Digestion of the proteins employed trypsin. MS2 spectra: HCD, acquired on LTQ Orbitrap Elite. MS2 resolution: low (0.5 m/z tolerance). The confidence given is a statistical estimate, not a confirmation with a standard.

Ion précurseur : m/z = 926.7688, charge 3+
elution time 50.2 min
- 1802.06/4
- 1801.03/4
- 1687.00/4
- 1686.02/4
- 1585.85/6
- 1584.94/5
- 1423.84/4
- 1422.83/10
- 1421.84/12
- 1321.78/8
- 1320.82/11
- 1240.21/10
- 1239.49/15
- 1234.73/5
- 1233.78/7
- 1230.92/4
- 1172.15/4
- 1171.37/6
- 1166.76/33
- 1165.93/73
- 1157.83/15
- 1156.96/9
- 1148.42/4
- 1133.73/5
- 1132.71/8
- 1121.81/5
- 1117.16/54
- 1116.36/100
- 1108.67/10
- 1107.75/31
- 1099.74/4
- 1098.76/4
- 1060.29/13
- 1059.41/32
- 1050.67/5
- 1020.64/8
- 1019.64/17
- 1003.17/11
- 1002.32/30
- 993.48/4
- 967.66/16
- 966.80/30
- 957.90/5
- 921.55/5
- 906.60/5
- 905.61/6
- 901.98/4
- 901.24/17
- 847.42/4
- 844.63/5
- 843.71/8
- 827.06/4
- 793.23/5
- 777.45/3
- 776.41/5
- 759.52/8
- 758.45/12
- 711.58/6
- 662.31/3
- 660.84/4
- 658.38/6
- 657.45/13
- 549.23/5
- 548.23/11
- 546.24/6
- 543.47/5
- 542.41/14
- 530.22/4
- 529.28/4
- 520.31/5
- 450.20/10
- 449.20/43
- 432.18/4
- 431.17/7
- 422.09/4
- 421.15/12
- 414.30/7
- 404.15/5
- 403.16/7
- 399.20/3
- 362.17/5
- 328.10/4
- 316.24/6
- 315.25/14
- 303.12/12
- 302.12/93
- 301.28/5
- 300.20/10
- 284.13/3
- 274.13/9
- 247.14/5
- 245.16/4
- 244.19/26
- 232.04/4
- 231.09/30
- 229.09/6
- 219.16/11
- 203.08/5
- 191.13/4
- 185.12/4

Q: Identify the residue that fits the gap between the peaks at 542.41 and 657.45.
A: Gap: 115.04 | Match: aspartate (D) | Residue mass: 115.03

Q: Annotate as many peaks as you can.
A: 244.19 = y(2) +PK, 315.25 = y(3) +A, 414.30 = y(4) +V, 542.41 = y(5) +K, 657.45 = y(6) +D, 758.45 = y(7) +T, 905.61 = y(8) +F, 1019.64 = y(9) +N, 1132.71 = y(10) +L, 1233.78 = y(11) +T, 1320.82 = y(12) +S, 660.84 = y(12)++, 1421.84 = y(13) +T, 711.58 = y(13)++, 1584.94 = y(14) +Y, 1686.02 = y(15) +T, 843.71 = y(15)++, 1801.03 = y(16) +D, 901.24 = y(16)++, 966.80 = y(17)++ +M, 1002.32 = y(18)++ +A, 1059.41 = y(19)++ +N, 1116.36 = y(20)++ +N, 1165.93 = y(21)++ +V, 1239.49 = y(22)++ +F, 231.09 = b(2) +DD, 302.12 = b(3) +A, 449.20 = b(4) +F, 548.23 = b(5) +V, 662.31 = b(6) +N, 776.41 = b(7) +N, 847.42 = b(8) +A, 284.13 = b(3)-H2O, 431.17 = b(4)-H2O, 203.08 = a(2), 274.13 = a(3), 421.15 = a(4), 520.31 = a(5), 450.20 = b(4) isotope, 543.47 = y(5) isotope, 549.23 = b(5) isotope, 658.38 = y(6) isotope, 1020.64 = y(9) isotope, 1133.73 = y(10) isotope, 1234.73 = y(11) isotope, 1321.78 = y(12) isotope, 1422.83 = y(13) isotope, 1585.85 = y(14) isotope, 1687.00 = y(15) isotope, 1802.06 = y(16) isotope

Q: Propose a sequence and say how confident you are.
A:
1. DDAFVNNAMDTYTSTLNFTDKVAPK	99%